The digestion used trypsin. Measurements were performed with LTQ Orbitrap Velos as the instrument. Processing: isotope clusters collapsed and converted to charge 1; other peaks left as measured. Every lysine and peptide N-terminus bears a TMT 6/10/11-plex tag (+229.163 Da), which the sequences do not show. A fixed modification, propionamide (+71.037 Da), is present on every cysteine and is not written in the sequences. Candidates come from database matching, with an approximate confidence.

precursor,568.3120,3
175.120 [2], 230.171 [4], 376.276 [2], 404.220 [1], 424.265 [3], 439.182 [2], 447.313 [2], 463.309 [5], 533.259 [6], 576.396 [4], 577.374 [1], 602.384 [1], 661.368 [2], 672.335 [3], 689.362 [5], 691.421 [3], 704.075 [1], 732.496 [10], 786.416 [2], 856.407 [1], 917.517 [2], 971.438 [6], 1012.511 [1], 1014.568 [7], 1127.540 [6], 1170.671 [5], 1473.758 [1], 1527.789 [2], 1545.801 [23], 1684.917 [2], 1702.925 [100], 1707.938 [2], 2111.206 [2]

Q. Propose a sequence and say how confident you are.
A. RCEPPEDISK
Chance of being right: 0.99

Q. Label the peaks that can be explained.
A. 376.276 = y1, 463.309 = y2, 576.396 = y3, 691.421 = y4, 917.517 = y6, 1014.568 = y7, 689.362 = b3, 786.416 = b4, 1012.511 = b6, 1127.540 = b7, 672.335 = b3-17, 661.368 = a3, 1702.925 = parent, 230.171 = cleaved tag